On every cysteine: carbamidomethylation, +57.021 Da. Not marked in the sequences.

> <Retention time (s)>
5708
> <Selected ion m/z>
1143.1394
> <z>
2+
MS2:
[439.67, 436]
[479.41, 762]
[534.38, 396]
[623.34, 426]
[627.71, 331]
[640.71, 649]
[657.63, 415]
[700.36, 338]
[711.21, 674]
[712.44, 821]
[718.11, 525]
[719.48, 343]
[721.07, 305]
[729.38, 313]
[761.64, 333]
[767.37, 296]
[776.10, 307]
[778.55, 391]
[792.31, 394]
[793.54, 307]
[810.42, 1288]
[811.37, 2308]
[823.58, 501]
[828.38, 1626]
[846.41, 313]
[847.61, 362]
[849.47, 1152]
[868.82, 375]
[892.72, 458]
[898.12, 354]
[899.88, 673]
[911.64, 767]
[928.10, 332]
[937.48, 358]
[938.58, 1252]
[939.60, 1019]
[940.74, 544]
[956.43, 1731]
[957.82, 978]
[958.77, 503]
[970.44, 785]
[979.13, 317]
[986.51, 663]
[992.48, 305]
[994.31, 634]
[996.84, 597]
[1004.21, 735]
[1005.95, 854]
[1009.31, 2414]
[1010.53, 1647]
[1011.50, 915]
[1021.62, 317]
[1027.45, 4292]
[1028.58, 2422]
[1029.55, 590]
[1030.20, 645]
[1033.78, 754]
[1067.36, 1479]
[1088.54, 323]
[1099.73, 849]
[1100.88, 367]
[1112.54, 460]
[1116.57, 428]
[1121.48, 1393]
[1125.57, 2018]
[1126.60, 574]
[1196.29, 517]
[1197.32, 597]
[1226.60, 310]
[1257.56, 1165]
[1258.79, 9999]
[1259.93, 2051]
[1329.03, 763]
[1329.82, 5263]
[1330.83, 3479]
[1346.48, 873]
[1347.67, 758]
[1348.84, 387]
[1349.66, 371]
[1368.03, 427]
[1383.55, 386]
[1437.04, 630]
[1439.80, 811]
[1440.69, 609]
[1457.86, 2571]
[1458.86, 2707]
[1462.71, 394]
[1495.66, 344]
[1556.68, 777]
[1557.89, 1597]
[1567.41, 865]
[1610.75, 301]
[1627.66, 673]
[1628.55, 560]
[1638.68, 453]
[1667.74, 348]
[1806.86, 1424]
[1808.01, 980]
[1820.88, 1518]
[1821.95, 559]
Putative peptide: NTLVTEAVQAPQLAAEAVNVIK[Label:13C(6)] (90%)
Modifications: a heavy SILAC label on K22; Theoretical neutral mass: 2284.2734 Da; Share of listed intensity explained: 49%; Bond coverage: 8 of 21; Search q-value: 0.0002; From protein: H/ACA ribonucleoprotein complex subunit DKC1 (Dkc1, Q9ESX5); Location: 425-446; Protein's organism: Mus musculus; Measured neutral mass: 2284.264 Da; Order not fixed by the main ion series: N1-L3, V4-A7, P11-A14, E16-V18, N19-K22
Assignments: y4 (479.41) | b7-NH3 (712.44) | b7 (729.38) | y7 (778.55) | b8-H2O (810.42) | b8-NH3 (811.37) | b8 (828.38) | y8 (849.47) | b9-H2O (938.58) | b9 (956.43) | y19++ (979.13) | b10 (1027.45) | b10 isotope (1028.58) | y12 (1258.79) | y12 isotope (1259.93) | y13 (1329.82) | y13 isotope (1330.83) | y14-H2O (1439.80) | y14 (1457.86) | y14 isotope (1458.86) | b18 (1806.86) | b18 isotope (1808.01)

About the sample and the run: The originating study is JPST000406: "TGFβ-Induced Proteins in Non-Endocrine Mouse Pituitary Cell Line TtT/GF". Organism: Mus musculus. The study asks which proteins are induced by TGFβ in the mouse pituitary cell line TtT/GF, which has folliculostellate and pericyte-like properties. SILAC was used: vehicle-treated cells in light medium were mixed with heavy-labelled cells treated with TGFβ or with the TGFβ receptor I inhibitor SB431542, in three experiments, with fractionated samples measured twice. Conditions of this sample: strain: TtT/GF; material: cultured cells; silac mix: vehicle (light) and TGFβ (heavy); fraction: fraction 4. Cleavage enzyme: trypsin. Note that the instrument was LTQ Orbitrap. Expect fragment mass errors of up to 0.5 m/z.